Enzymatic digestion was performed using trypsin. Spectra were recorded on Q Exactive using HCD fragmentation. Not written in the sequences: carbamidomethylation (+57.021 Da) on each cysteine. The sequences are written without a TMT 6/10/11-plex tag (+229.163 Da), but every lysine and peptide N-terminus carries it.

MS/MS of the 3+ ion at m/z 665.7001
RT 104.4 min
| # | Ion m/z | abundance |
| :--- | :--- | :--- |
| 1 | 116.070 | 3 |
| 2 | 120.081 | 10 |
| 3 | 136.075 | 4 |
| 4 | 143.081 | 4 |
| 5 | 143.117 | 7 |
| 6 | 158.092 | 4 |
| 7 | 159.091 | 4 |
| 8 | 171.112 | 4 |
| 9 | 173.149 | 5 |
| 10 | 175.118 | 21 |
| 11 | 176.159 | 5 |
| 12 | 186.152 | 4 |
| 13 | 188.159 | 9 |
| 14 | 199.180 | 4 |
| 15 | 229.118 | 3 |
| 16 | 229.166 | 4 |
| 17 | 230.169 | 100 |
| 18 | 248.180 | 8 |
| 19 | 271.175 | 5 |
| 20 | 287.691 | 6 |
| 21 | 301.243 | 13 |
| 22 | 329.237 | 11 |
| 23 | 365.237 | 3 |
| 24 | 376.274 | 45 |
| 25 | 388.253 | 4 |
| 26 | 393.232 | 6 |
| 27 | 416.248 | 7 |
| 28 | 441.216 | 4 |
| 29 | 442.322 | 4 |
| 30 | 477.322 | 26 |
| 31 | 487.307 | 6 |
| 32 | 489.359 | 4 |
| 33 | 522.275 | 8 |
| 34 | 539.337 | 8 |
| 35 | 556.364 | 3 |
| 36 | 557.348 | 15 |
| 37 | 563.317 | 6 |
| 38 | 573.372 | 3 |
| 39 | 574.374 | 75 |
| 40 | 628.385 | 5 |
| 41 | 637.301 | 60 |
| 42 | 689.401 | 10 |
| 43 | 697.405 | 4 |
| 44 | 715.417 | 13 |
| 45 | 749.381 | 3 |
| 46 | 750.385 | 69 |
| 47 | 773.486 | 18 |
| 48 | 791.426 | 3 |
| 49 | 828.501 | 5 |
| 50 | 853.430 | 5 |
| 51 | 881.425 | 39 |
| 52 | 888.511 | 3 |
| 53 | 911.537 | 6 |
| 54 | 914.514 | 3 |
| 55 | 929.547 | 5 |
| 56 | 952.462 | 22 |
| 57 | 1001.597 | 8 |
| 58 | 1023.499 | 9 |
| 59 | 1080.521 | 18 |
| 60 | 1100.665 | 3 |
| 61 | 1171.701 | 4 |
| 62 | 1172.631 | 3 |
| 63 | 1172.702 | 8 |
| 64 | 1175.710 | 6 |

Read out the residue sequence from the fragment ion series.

Precursor: m/z 665.7001; charge: 3+; neutral mass: 1994.078 Da.

y ions read from the C-terminal end; the starting point is water plus a proton (19.018):
y1 376.274: +357.256 = K(+229.16)
y2 477.322: +101.048 = T
y3 574.374: +97.052 = P
y4 689.401: +115.027 = D
Taking the last y ion from MH+ leaves 1305.68 = residues not identified by this step

b-ion ladder, read starting at the N-terminus, from a single proton (1.007):
b1 393.232: +392.225 = Y with the terminal +229.16
b2 522.275: +129.043 = E
b3 637.301: +115.026 = D
b4 750.385: +113.084 = L/I
b5 881.425: +131.040 = M
b6 952.462: +71.037 = A
b7 1023.499: +71.037 = A
b8 1080.521: +57.022 = G

Across the two ladders, b 1080.521 to the complement of y 689.401: 226.17 = a mass that would fit L/I + L/I

Together the steps give YEDLMAAG<gap 226.17>DPTK, with each open stretch written as its mass. Each L may be isoleucine.

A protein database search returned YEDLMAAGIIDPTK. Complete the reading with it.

II weighs 226.168, for the gap of 226.17.
Total: 1994.080 Da calculated, 1994.078 Da from the precursor.

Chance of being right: 0.99
Peak assignments: 136.075: imm(Y); 143.081: int AA; 143.117: int GI-CO; 171.112: int GI; 229.118: int DL; 230.169: cleaved tag; 287.691: y3++; 365.237: a1+; 376.274: y1+; 393.232: b1+; 477.322: y2+; 522.275: b2+; 556.364: y3-H2O+; 557.348: y3-NH3+; 574.374: y3+; 637.301: b3+; 689.401: y4+; 750.385: b4+; 853.430: a5+; 881.425: b5+; 952.462: b6+; 1023.499: b7+; 1080.521: b8+